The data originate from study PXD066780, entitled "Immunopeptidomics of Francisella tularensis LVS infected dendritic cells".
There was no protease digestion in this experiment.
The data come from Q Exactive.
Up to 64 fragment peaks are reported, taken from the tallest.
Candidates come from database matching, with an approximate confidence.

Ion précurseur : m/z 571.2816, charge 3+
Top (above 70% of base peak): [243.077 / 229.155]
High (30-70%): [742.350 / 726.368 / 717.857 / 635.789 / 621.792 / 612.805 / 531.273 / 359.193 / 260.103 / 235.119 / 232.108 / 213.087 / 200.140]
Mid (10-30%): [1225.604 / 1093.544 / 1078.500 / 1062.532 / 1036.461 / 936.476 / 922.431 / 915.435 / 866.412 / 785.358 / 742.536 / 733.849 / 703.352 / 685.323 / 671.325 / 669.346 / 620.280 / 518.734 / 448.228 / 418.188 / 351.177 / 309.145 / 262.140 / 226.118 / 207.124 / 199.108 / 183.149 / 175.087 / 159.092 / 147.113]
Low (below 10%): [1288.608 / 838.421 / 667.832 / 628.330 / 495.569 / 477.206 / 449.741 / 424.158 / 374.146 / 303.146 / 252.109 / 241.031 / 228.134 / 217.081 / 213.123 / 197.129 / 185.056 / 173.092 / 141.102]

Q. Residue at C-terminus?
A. Leucine or isoleucine (L/I)

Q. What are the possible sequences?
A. DGNHTLFHNPHVNPL (prob. 99%)

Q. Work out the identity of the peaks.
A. 229.155 y2 | 351.177 internal HVN | 424.158 b4 | 448.228 internal NPHV | 518.734 b9(2+) | 620.280 b6-H2O | 635.789 b11(2+) | 685.323 b12(2+) | 742.350 b13(2+) | 785.358 b7 | 1036.461 b9

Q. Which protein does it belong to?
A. Cytochrome c oxidase subunit 6A1, mitochondrial (Cox6a1, P43024, Mus musculus), residues 90 to 104; number of other genes with the same peptide: 1.

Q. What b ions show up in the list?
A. b4, b7, b9, b11, b12 and b13.

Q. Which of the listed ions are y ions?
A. y2.

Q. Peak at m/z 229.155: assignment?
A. At m/z 229.155: y2, corresponding to the last 2 residues (PL), charge 1+.